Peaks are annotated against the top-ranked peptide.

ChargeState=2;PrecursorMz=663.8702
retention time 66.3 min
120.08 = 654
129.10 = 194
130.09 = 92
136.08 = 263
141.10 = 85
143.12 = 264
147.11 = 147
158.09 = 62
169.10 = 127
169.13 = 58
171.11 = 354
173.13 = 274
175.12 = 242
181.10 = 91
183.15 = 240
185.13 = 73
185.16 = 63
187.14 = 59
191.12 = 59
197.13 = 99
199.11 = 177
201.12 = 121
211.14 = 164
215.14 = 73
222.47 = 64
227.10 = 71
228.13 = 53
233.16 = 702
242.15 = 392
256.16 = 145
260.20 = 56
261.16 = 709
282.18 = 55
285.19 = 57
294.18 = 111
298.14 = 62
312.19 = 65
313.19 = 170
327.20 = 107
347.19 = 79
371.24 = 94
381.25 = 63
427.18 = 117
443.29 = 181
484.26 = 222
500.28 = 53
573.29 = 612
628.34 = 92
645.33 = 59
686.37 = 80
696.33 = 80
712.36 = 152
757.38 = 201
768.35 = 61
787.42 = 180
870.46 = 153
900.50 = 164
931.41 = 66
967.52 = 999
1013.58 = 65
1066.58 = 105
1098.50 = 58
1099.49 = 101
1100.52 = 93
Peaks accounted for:
y1	175.12
y3	371.24
y4	500.28
y5	628.34
y6	757.38
y7	870.46
y8	967.52
y8²⁺	484.26
y9	1066.58
b2	261.16
y1-NH3	158.09
a2	233.16
imm(F)	120.08
Likeliest peptide: FLVPLEQEPVR - firm
Modified residues: none
Formula: C62H99N15O17
Mass error: -6.4 ppm
Intensity explained: 39%
Protein match: DNA-(apurinic or apyrimidinic site) endonuclease 2 (Apex2, Q68G58)
Protein positions: 341-351
Organism: Mus musculus
Order taken from the database: F1-L2, P9-V10

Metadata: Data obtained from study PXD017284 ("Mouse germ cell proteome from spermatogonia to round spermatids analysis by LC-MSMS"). The sample was obtained from Mus musculus. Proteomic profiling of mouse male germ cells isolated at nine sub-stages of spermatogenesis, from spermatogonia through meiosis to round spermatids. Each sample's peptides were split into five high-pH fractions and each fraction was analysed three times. Conditions of this sample: material: male germ cells; fraction: fraction 2. Proteolytic enzyme: trypsin. Fragmentation: HCD; instrument: Q Exactive HF.